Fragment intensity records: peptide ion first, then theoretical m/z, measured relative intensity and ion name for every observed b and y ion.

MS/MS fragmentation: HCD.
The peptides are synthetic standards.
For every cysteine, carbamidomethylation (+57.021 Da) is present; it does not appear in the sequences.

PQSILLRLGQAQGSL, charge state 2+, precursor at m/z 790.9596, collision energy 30
(132.102;86) y1
(219.134;150) y2
(226.119;978) b2
(276.155;54) y3
(313.151;494) b3
(404.214;140) y4
(475.251;97) y5
(539.319;193) b5
(553.838;86) b10++
(589.356;172) b11++
(652.403;86) b6
(653.385;279) b12++
(681.896;140) b13++
(725.412;86) b14++
(808.504;301) b7
(921.588;172) b8
(929.516;365) y9
(978.609;118) b9
(1042.600;494) y10
(1106.668;344) b10
(1155.684;451) y11
(1177.705;269) b11
(1268.769;215) y12
(1355.801;999) y13

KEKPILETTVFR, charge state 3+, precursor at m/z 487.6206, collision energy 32
(175.119;130) y1
(242.150;10) b4++
(258.145;50) b2
(261.655;20) y4++
(298.692;40) b5++
(312.179;20) y5++
(322.187;270) y2
(355.234;30) b6++
(386.240;90) b3
(419.755;20) b7++
(421.256;350) y3
(470.279;50) b8++
(483.293;20) b4
(522.303;559) y4
(538.311;60) y9++
(596.377;160) b5
(602.358;30) y10++
(623.351;999) y5
(666.880;20) y11++
(709.461;50) b6
(752.394;769) y6
(838.503;40) b7
(865.478;250) y7
(978.562;20) y8
(1075.615;90) y9

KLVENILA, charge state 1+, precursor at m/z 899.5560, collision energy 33
(203.139;20) y2
(242.186;140) b2
(341.255;310) b3
(470.297;310) b4
(584.340;310) b5
(697.424;999) b6
(810.508;460) b7

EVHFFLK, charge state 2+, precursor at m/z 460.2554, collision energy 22
(147.113;400) y1
(229.118;160) b2
(260.197;130) y2
(346.200;999) y5++
(366.177;190) b3
(395.734;230) y6++
(407.265;200) y3
(513.246;80) b4
(554.334;480) y4
(660.314;160) b5
(691.393;629) y5
(773.398;270) b6

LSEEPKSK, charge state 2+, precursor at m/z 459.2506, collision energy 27
(147.113;160) y1
(201.123;370) b2
(230.150;10) y4++
(234.145;200) y2
(330.166;50) b3
(359.193;70) y6++
(362.240;30) y3
(402.709;380) y7++
(588.335;220) y5
(717.378;659) y6
(771.388;90) b7
(804.410;999) y7

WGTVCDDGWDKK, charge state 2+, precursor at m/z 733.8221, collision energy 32
(147.113;320) y1
(275.208;490) y2
(345.156;519) b3
(390.235;190) y3
(512.214;150) y8++
(612.272;230) y10++
(633.336;539) y5
(640.782;170) y11++
(748.362;320) y6
(863.389;260) y7
(1023.420;999) y8
(1122.488;410) y9
(1223.536;120) y10
(1280.558;529) y11

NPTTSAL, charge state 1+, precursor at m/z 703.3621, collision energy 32
(203.139;190) y2
(212.103;999) b2
(313.151;290) b3
(391.219;150) y4
(501.230;150) b5
(572.267;170) b6
(589.319;330) y6

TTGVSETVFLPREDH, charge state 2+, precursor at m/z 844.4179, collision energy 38
(156.077;467) y1
(203.103;516) b2
(260.124;628) b3
(271.104;113) y2
(359.193;145) b4
(400.146;97) y3
(446.225;64) b5
(556.247;64) y4
(575.267;48) b6
(653.300;999) y5
(676.315;32) b7
(766.384;387) y6
(913.453;870) y7
(1012.521;387) y8
(1113.569;483) y9
(1242.611;226) y10
(1329.643;693) y11
(1428.712;32) y12
(1485.733;113) y13